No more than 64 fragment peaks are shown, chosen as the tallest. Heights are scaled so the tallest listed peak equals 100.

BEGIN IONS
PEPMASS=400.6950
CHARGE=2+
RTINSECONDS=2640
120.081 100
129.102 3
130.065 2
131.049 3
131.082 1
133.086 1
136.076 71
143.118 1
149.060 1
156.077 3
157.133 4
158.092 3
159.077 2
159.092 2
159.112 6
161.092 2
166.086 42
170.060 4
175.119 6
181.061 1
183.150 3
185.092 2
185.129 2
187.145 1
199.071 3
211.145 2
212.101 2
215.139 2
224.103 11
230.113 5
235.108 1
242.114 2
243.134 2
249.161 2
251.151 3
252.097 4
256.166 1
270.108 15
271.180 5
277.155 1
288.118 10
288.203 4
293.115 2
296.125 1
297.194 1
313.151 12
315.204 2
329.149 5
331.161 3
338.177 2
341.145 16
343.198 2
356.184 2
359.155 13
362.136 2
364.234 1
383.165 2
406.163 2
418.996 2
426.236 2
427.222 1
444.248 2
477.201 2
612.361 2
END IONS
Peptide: ESAAIYF (confidence 85%); alternatively other (confidence 15%)
PTMs: none
Monoisotopic mass: 799.3752 Da
Bonds covered: 4 of 6
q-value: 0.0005
Cleavage: one end was not made by the enzyme
Annotated peaks: 166.09 = y1, 329.15 = y2, 288.12 = b3, 359.16 = b4, 199.07 = b2-H2O, 270.11 = b3-H2O, 341.15 = b4-H2O, 331.16 = a4, 131.08 = int(SA-CO), 157.13 = int(AI-CO), 159.08 = int(SA), 185.13 = int(AI), 212.10 = int(SAA-H2O), 230.11 = int(SAA), 249.16 = int(IY-CO), 256.17 = int(AAI), 277.16 = int(IY), 343.20 = int(SAAI), 120.08 = imm(F), 136.08 = imm(Y)

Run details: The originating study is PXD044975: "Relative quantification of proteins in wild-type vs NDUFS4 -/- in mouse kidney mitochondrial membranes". Species of origin: Mus musculus. Recorded for this sample: material: kidney mitochondrial membranes; genotype: wild type; health: healthy; time: age 4-5 weeks. Enzyme used for proteolysis: trypsin. Peptides were fragmented with HCD and the spectra were recorded on Q Exactive HF.